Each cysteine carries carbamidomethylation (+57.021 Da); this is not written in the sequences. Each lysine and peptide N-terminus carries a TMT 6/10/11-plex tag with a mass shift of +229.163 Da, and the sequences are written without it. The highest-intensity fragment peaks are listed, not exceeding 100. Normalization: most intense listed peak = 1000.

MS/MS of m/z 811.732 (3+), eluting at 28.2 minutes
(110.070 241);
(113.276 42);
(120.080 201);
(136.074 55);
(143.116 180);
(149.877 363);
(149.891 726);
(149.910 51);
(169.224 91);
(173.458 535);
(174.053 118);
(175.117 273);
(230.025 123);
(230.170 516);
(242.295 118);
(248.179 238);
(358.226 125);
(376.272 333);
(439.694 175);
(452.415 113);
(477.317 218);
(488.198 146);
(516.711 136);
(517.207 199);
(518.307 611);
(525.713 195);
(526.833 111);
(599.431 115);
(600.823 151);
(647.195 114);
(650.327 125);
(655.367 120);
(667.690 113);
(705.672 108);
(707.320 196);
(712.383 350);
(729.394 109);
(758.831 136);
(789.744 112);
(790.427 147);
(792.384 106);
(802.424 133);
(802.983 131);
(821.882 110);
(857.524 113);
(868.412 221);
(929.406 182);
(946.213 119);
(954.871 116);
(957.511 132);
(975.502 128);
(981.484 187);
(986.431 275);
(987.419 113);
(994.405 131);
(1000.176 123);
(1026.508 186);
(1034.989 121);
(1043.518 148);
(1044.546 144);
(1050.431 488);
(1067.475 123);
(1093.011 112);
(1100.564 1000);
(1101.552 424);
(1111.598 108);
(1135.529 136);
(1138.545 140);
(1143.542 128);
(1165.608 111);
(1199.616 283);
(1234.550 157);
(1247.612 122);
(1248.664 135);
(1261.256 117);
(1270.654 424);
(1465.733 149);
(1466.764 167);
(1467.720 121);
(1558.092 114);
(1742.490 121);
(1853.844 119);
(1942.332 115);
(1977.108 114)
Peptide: AGSM(+15.99)DNGDGIAVGW(+31.99)LGHPVFR, probability 85%
Mods: oxidation on M4 and dioxidation on W14
Molecular formula: C103[13C]4H162N29[15N]O33S
Monoisotopic mass: 2432.1746 Da
Explained intensity: 36%
Bonds covered: 11 of 20
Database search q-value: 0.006
Stretches of unproven order: A1-G2, S3-D5, N6-G9, W14-L15, P18-F20
Marked peaks:
mz,ion
110.070,immonium H
120.080,immonium F
175.117,y1
230.170,cleaved tag
358.226,b2
518.307,y4
655.367,y5
707.320,b5
712.383,y6
929.406,b8-CH4SO
986.431,y18-NH3²⁺
1026.508,y8-NH3
1043.518,y8
1050.431,b9
1100.564,y9
1199.616,y10
1234.550,b11
1270.654,y11

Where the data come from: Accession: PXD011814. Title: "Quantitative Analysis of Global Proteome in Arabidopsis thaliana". Organism(s): Arabidopsis thaliana. Liquid nitrogen grinding, urea lysis, TCA precipitation, trypsin digestion, TMT 6-plex labelling, high pH RP-HPLC into 18 fractions, nanoLC-MS/MS on Q Exactive with EASY-nLC 1000. The sample: material: seedling. enzyme=trypsin. Fragmentation: HCD; instrument: Q Exactive.